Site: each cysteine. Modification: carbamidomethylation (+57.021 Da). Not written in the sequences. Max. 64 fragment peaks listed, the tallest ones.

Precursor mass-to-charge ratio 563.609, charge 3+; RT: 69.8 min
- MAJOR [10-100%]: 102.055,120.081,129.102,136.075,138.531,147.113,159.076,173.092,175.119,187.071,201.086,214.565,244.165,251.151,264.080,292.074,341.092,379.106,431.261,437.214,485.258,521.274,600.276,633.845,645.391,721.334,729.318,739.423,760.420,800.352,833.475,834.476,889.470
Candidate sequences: {"HLGEYEAEDTINVAK": "confident"}
Modified residues: none; Molecular formula: C73H113N19O27; Monoisotopic mass: 1687.8053 Da; Bond coverage: 9 of 14; From protein: Dipeptidyl peptidase 4 (DPP4, A0A2B4S1H3); Organism: Stylophora pistillata; Order not shown by the fragments: H1-L2, G3-E4, T10-I11, N12-A14
Fragment annotation: [(102.055, "imm E"), (129.102, "y1-H2O"), (136.075, "imm Y"), (147.113, "y1"), (251.151, "b2"), (431.261, "y4"), (437.214, "b4"), (600.276, "b5"), (645.391, "y6"), (729.318, "b6"), (760.420, "y7"), (800.352, "b7"), (889.470, "y8")]

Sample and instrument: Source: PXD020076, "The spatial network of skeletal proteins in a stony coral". Material from Stylophora pistillata was analysed. Bleached skeletal powder cross-linked with BS3 (5 or 10 mM), decalcified in 0.5 M EDTA into soluble and insoluble fractions, SDS-PAGE stacked, in-gel trypsin digestion; C18 reversed-phase LC-MS/MS on Q Exactive HF, cross-link search. Sample details: material: skeleton (cleaned skeletal powder); treatment: BS3 cross-linking; extract: EDTA-soluble skeletal organic matrix. Proteins were proteolysed with trypsin. Spectra were acquired on Q Exactive HF.